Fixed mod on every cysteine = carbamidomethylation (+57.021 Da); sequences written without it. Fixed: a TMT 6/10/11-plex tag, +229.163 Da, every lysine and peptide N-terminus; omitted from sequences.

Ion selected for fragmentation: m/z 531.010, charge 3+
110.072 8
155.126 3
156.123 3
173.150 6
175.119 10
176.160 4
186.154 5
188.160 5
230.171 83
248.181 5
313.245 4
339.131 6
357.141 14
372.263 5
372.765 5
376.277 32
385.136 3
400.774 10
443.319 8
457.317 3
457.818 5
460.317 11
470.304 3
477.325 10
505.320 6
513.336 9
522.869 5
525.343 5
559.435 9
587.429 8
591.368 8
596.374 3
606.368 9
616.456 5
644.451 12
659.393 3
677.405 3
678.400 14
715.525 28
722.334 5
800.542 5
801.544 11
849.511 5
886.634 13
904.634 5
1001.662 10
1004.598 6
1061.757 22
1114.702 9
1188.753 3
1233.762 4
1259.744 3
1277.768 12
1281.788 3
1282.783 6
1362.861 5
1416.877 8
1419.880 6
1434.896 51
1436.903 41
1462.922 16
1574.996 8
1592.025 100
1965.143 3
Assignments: 376.277 is y1 +K; 477.325 is y2 +T; 591.368 is y3 +N; 678.400 is y4 +S; 1004.598 is y8; 587.429 is b1 +K; 644.451 is b2 +G; 372.263 is b3 2+ +V; 800.542 is b4 +G; 400.774 is b4 2+; 457.317 is b5 2+ +L; 1114.702 is b7 +SN; 559.435 is a1; 616.456 is a2; 715.525 is a3; 230.171 is tag ion
Proposed peptide: KGVGLSNTK
Match confidence: confident, 99%
Modifications: only the fixed ones
Formula: C62[13C]12H130N15[15N]3O19
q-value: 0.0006
Source protein: D-glucuronyl C5-epimerase (GLCE, O94923)
Residues: 360-368
Protein's organism: Homo sapiens
Precursor neutral mass: 1590.008 Da
Residues whose order the peaks leave open: none

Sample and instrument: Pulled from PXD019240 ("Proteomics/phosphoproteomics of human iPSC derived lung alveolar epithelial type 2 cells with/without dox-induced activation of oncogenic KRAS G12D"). Sample species: Homo sapiens. Protease used: trypsin. Instrument for these spectra: Q Exactive HF-X. Peaks come from MaxQuant's processed lists, in which most multiply charged fragments are given as 1+.